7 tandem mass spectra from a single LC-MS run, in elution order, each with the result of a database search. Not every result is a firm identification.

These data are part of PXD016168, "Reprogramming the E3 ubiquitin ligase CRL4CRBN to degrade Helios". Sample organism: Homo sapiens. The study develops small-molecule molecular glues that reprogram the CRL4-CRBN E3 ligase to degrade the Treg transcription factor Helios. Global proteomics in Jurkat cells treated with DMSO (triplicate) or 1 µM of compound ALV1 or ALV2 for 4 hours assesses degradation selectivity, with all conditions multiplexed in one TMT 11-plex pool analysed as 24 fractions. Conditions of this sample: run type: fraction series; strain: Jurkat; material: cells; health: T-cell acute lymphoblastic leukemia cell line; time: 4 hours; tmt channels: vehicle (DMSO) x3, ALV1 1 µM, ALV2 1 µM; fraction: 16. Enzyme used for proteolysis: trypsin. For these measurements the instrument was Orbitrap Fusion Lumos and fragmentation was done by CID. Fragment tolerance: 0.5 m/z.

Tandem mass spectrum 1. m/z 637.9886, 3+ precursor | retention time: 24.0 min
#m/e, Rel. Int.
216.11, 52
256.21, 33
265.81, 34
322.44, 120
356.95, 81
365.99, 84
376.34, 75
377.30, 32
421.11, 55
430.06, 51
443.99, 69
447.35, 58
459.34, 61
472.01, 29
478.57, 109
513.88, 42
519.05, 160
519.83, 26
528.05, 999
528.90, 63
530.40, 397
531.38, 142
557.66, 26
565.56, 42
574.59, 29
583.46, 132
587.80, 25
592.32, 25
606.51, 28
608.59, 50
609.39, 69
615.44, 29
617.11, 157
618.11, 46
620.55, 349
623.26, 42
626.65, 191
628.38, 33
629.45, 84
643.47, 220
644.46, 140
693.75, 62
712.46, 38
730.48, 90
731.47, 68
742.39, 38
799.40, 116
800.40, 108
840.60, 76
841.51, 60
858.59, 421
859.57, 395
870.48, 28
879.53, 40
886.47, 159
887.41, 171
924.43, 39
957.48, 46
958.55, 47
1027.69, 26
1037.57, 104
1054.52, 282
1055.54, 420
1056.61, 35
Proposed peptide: (+229.16)-QTAISQPASGNTFSHH (prob. 99%)
Formula: C79[13C]4H127N24[15N]O27
Share of listed intensity explained: 49%
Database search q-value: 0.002
Taxon: Homo sapiens
Fragment matches:
| m/z | ion |
|---|---|
| 528.05 | y(10)^2+ |
| 858.59 | b(6) |
| 530.40 | b(3) |
| 1054.52 | y(10) |
| 643.47 | b(4) |
| 519.05 | y(10)-H2O^2+ or y(15)^3+ |
| 886.47 | y(8) |
| 531.38 | b(3) isotope |
| 322.44 | b(4)^2+ |
| 799.40 | y(7) |
| 730.48 | b(5) |
| 365.99 | b(5)^2+ |
| 840.60 | b(6)-H2O |
| 443.99 | y(8)^2+ |
| 459.34 | b(2) |
| 957.48 | y(9) |
| 513.88 | b(8)^2+ |
| 742.39 | y(6) |
| 712.46 | b(5)-H2O |
| 628.38 | y(5) |
| 615.44 | a(4) |

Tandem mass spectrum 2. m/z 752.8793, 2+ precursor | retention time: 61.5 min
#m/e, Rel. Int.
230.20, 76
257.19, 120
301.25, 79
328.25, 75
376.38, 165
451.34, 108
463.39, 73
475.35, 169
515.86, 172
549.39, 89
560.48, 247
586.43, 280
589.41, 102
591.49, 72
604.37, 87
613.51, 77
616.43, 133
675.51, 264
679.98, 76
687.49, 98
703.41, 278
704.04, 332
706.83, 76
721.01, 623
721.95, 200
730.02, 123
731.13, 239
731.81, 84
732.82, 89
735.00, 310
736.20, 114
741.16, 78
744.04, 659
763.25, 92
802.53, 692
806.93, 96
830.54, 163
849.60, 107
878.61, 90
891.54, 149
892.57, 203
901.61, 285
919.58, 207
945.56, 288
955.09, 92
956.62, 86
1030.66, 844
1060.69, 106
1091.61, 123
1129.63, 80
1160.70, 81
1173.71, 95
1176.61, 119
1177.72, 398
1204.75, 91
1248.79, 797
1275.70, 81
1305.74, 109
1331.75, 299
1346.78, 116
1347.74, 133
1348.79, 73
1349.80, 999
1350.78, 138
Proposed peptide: (+229.16)-VTGEADVEFATH (prob. 99%)
Formula: C63[13C]4H102N15[15N]O23
Share of listed intensity explained: 50%
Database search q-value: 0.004
Fragment matches:
| m/z | ion |
|---|---|
| 1349.80 | b(11) |
| 1030.66 | b(8) |
| 1248.79 | b(10) |
| 802.53 | b(6) |
| 744.04 | precursor-H2O^2+ |
| 1177.72 | b(9) |
| 1331.75 | b(11)-H2O |
| 901.61 | b(7) |
| 586.43 | y(5)-H2O |
| 703.41 | y(6) |
| 475.35 | y(4) |
| 1350.78 | b(11) isotope |
| 616.43 | b(4) |
| 257.19 | y(2) |
| 1176.61 | y(11) |
| 687.49 | b(5) |
| 604.37 | y(5) |
| 301.25 | a(1) |
| 328.25 | y(3) |

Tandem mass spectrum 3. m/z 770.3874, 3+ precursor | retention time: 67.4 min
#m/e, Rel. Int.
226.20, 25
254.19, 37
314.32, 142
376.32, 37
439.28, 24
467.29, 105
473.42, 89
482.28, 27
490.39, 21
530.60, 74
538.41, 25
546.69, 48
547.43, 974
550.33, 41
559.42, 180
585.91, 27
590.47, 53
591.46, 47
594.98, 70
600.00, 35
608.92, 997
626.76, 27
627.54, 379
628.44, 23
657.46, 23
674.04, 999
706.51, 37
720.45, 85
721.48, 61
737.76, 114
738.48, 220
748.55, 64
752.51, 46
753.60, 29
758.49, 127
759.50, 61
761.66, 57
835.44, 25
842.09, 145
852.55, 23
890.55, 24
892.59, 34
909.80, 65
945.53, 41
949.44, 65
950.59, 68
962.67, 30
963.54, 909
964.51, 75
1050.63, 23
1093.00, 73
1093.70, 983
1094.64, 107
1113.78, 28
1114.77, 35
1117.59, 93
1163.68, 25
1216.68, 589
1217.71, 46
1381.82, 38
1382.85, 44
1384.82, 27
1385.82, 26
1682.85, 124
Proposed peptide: no confident match

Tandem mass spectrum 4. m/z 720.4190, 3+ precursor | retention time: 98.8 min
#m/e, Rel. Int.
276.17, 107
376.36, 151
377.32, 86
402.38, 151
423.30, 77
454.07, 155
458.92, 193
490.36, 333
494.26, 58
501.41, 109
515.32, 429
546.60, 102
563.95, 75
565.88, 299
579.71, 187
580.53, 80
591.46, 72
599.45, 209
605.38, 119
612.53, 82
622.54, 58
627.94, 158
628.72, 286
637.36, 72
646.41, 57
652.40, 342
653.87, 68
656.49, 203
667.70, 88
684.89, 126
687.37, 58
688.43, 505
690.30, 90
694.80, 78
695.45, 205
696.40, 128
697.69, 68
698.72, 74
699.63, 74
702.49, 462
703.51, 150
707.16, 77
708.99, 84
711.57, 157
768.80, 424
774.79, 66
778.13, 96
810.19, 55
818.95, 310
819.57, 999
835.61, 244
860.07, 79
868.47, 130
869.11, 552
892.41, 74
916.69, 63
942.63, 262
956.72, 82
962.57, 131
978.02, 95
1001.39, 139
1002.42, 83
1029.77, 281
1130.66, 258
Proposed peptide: (+229.16)-K(+229.16)SELLPAGWNN(+0.98)NK(+229.16) (prob. 95%)
Formula: C89[13C]12H162N21[15N]3O27
Share of listed intensity explained: 32%
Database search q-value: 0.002
Taxon: Homo sapiens
Fragment matches:
| m/z | ion |
|---|---|
| 515.32 | b(5)^2+ |
| 490.36 | y(2) |
| 565.88 | y(8)^2+ |
| 1029.77 | b(5) |
| 1130.66 | y(8) |
| 835.61 | b(11)^2+ |
| 599.45 | b(7)^2+ |
| 656.49 | b(2)-H2O |
| 458.92 | b(4)^2+ |
| 627.94 | b(8)^2+ |
| 402.38 | b(3)^2+ |
| 376.36 | y(1) |
| 962.57 | y(6) |
| 605.38 | y(3) |
| 778.13 | b(10)^2+ or y(12)-H2O^2+ |
| 563.95 | b(6)^2+ |
| 892.41 | b(12)^2+ |
| 916.69 | b(4) |
| 622.54 | y(9)^2+ |
| 646.41 | a(2) |

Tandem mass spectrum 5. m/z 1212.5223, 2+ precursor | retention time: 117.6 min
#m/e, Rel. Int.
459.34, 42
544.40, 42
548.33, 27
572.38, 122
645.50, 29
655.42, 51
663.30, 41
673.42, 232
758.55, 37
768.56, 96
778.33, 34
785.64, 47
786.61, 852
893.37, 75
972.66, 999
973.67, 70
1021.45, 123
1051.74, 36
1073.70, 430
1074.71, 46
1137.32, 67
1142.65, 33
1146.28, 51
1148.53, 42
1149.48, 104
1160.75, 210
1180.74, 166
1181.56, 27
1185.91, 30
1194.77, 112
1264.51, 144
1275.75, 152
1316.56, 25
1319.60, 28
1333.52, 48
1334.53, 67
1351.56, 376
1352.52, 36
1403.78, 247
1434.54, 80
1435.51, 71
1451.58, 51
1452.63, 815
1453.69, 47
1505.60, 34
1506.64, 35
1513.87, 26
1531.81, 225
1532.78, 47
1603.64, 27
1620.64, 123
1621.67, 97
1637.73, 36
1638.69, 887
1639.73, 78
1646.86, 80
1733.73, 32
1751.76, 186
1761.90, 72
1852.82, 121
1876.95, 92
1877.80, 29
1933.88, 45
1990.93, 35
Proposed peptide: (+229.16)-DNLTLWTSDQQDDDGGEGN(+0.98)N (prob. 70%); alternatively (+229.16)-DNLTLWTSDQQDDDGGEGNN(+0.98) (prob. 25%)
Too few site-determining ions to place the modification firmly.
Taxon: Homo sapiens
Fragment matches (best match):
| m/z | ion |
|---|---|
| 972.66 | b(6) |
| 1638.69 | y(15) |
| 786.61 | b(5) |
| 1452.63 | y(14) |
| 1073.70 | b(7) |
| 1351.56 | y(13) |
| 1403.78 | b(10) |
| 673.42 | b(4) |
| 1531.81 | b(11) |
| 1160.75 | b(8) |
| 1751.76 | y(16) |
| 1275.75 | b(9) |
| 1264.51 | y(12) |
| 1021.45 | y(10) |
| 1620.64 | y(15)-H2O |
| 572.38 | b(3) |
| 1852.82 | y(17) |
| 1149.48 | y(11) |
| 768.56 | b(5)-H2O |
| 1876.95 | b(14) |
| 1434.54 | y(14)-H2O |
| 1646.86 | b(12) |
| 1639.73 | y(15) isotope |
| 893.37 | y(9) |
| 1761.90 | b(13) |
| 973.67 | b(6) isotope |
| 1334.53 | y(13)-NH3 |
| 655.42 | b(4)-H2O |
| 1333.52 | y(13)-H2O |
| 1453.69 | y(14) isotope |
| 1532.78 | b(11) isotope |
| 1074.71 | b(7) isotope |
| 1933.88 | b(15) |
| 544.40 | a(3) |
| 459.34 | b(2) |
| 663.30 | y(7) |
| 758.55 | a(5) |
| 1352.52 | y(13) isotope |
| 1990.93 | b(16) |
| 778.33 | y(8) |
| 1142.65 | b(8)-H2O |
| 1733.73 | y(16)-H2O |
| 645.50 | a(4) |
| 1877.80 | b(14) isotope |
| 548.33 | y(6) |
| 1513.87 | b(11)-H2O |

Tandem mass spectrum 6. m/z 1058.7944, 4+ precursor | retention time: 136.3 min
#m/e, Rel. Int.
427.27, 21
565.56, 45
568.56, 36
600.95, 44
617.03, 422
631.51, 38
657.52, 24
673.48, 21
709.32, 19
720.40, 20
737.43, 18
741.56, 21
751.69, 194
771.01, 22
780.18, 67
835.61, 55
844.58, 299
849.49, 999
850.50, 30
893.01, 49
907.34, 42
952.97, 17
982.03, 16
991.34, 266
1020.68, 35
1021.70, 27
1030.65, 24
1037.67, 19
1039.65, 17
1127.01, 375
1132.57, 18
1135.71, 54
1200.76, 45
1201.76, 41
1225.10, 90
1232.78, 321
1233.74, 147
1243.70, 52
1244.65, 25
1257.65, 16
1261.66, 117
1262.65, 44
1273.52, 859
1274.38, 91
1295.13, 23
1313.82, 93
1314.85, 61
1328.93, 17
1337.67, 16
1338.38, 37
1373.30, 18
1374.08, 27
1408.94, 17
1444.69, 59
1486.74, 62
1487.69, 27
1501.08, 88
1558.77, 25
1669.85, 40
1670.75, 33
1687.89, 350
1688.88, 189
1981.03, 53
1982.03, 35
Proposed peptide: EEEEEEK(+229.16)EPEAEPPVPPQVSVEVALPPPAEHEVK(+229.16) (prob. 90%)
Formula: C182[13C]8H297N41[15N]2O65
Share of listed intensity explained: 81%
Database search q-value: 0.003
Taxon: Homo sapiens
Fragment matches:
| m/z | ion |
|---|---|
| 849.49 | y(22)^3+ |
| 1273.52 | y(22)^2+ |
| 617.03 | y(9)^2+ |
| 1127.01 | y(19)^2+ |
| 1687.89 | b(12) |
| 1232.78 | y(9) |
| 844.58 | b(12)^2+ |
| 991.34 | b(15)^2+ or y(26)^3+ |
| 751.69 | y(19)^3+ |
| 1688.88 | b(12) isotope |
| 1233.74 | y(9) isotope |
| 1261.66 | b(8) |
| 1225.10 | y(21)^2+ |
| 1501.08 | b(25)^2+ |
| 780.18 | b(11)^2+ |
| 1135.71 | y(8) |
| 1981.03 | b(15) |
| 1243.70 | b(8)-H2O |
| 893.01 | b(13)^2+ |
| 1262.65 | b(8) isotope |
| 1669.85 | b(12)-H2O |
| 631.51 | b(8)^2+ |
| 568.56 | y(8)^2+ |
| 1982.03 | b(15) isotope |
| 1558.77 | b(11) |
| 673.48 | y(10)^2+ |
| 741.56 | y(4) |
| 1132.57 | b(7) |

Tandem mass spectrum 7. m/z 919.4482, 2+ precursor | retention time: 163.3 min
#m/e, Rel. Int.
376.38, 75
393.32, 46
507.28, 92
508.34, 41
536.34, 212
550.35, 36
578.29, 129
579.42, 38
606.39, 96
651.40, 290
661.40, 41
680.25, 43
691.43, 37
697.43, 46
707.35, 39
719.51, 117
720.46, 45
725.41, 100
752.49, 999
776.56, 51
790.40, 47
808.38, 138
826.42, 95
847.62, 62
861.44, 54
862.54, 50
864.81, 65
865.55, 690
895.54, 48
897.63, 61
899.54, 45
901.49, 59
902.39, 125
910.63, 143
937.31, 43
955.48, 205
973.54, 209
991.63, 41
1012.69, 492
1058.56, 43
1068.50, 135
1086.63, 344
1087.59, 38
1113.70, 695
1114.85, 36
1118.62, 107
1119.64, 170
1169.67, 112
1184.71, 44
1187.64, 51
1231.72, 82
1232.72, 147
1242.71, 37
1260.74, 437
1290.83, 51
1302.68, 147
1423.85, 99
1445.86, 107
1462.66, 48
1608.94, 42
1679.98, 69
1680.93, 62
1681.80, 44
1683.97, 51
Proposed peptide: IGDEYFTFITDC(+57.02)K(+229.16) (prob. 99%)
Formula: C81[13C]4H125N16[15N]O26S
Share of listed intensity explained: 74%
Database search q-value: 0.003
Taxon: Homo sapiens
Fragment matches:
| m/z | ion |
|---|---|
| 752.49 | y(4) |
| 1113.70 | y(7) |
| 865.55 | y(5) |
| 1012.69 | y(6) |
| 1260.74 | y(8) |
| 1086.63 | b(9) |
| 651.40 | y(3) |
| 536.34 | y(2) |
| 973.54 | b(8) |
| 955.48 | b(8)-H2O |
| 1302.68 | b(11) |
| 910.63 | precursor-H2O^2+ |
| 808.38 | b(7)-H2O |
| 1068.50 | b(9)-H2O |
| 578.29 | b(5) |
| 1169.67 | b(10)-H2O |
| 725.41 | b(6) |
| 1423.85 | y(9) |
| 826.42 | b(7) |
| 376.38 | y(1) |
| 847.62 | y(5)-H2O |
| 1187.64 | b(10) |
| 1462.66 | b(12) |
| 697.43 | a(6) |
| 1058.56 | a(9) |
| 707.35 | b(6)-H2O |
| 1087.59 | b(9) isotope |
| 579.42 | b(5) isotope |
| 1242.71 | y(8)-H2O |
| 1114.85 | y(7) isotope |
| 550.35 | a(5) |